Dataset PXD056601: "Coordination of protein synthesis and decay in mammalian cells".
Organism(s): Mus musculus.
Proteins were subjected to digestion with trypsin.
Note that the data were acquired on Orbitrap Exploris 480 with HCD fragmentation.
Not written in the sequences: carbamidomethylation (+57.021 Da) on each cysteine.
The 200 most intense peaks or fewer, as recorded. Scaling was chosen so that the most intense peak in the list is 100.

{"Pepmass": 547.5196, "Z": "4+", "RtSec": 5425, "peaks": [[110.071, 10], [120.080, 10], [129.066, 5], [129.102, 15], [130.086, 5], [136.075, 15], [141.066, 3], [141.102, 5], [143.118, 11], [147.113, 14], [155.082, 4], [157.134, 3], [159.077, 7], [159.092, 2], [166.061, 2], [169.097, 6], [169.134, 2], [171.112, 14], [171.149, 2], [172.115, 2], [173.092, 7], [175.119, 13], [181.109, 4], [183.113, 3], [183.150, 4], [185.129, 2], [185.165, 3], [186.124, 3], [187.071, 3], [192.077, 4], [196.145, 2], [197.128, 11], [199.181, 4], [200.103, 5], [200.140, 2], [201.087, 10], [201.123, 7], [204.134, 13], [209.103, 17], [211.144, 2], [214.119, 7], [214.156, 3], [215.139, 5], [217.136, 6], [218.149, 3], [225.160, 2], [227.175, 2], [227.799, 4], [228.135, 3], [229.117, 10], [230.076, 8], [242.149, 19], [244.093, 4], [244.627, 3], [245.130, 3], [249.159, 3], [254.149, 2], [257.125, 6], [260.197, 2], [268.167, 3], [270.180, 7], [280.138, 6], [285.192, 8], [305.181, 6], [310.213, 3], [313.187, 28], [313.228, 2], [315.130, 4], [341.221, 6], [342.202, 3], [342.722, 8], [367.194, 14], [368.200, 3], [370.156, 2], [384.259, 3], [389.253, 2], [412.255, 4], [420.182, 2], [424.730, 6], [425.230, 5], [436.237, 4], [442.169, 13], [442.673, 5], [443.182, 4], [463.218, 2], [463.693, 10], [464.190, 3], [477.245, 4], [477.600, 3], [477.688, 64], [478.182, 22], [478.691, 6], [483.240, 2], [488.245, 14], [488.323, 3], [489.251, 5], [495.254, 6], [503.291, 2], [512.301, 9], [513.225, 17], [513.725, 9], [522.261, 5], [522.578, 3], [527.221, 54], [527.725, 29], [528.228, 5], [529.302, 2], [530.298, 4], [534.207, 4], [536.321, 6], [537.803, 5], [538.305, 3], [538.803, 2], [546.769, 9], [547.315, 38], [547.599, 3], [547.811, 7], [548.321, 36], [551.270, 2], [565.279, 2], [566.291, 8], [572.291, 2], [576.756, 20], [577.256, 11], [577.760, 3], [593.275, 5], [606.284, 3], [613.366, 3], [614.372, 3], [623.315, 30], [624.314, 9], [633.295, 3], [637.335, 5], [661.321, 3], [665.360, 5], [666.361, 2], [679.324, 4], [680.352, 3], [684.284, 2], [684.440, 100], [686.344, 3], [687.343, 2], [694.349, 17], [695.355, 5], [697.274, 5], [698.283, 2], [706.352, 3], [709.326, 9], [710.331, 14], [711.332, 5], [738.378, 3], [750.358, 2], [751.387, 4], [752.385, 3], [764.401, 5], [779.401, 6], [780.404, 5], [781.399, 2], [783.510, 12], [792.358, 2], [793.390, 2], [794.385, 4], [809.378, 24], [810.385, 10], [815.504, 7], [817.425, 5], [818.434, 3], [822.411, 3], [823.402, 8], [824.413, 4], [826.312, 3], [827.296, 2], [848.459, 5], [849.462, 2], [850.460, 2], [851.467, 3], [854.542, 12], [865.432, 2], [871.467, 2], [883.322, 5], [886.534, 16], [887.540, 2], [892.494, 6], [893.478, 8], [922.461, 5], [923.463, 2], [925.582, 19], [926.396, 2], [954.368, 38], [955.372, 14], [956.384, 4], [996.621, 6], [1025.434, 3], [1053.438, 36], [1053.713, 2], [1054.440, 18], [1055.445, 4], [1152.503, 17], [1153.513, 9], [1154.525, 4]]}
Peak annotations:
477.688: b9++
527.221: b10++
954.368: b9+
1053.438: b10+
623.315: y6+
527.725: b10++ isotope
809.378: y8+
576.756: b11++
1054.440: b10+ isotope
1152.503: b11+
694.349: y7+
136.075: Y immonium
129.102: y1-H2O+
955.372: b9+ isotope
147.113: y1+
367.194: y3+
442.169: b8++
204.134: y2+
577.256: b11++ isotope
110.071: H immonium
810.385: y8+ isotope
1153.513: b11+ isotope
624.314: y6+ isotope
566.291: y5+
270.180: int AVV
495.254: y4+
257.125: int GAQ
922.461: y9+
883.322: b8+
130.086: y1-NH3+
200.103: int AGA
695.355: y7+ isotope
442.673: b8++ isotope
528.228: b10++ 2nd isotope
697.274: b6+
244.093: int DAG
956.384: b9+ 2nd isotope
477.245: y4-H2O+
534.207: b5+
1154.525: b11+ 2nd isotope
1055.445: b10+ 2nd isotope
315.130: int DAGA
342.202: int ILD
228.135: int GAV
826.312: b7+
606.284: y6-NH3+
186.124: y2-H2O+
577.760: b11++ 2nd isotope
368.200: y3+ isotope
633.295: b12++
792.358: y8-NH3+
923.463: y9+ isotope
698.283: b6+ isotope
Top hit: DGSHHYEGAVVILDAGAQYGK
How sure: 99%
Modified residues: none | Calculated mass: 2186.0392 Da | Protein match: GMP synthase [glutamine-hydrolyzing] (Gmps, Q3THK7) | Location: 19-39 | Residues whose order the peaks leave open: D1-H5
Likely interfering peptide: VAAAVPVIISR, 2+, precursor 548.35. Ions: b2+ 171.112, y1+ 175.119, b3+ 242.149, b4+ 313.187, b5+ 412.255, y6+ 684.440, y7+ 783.510, y8+ 854.542, y9+ 925.582, y10+ 996.621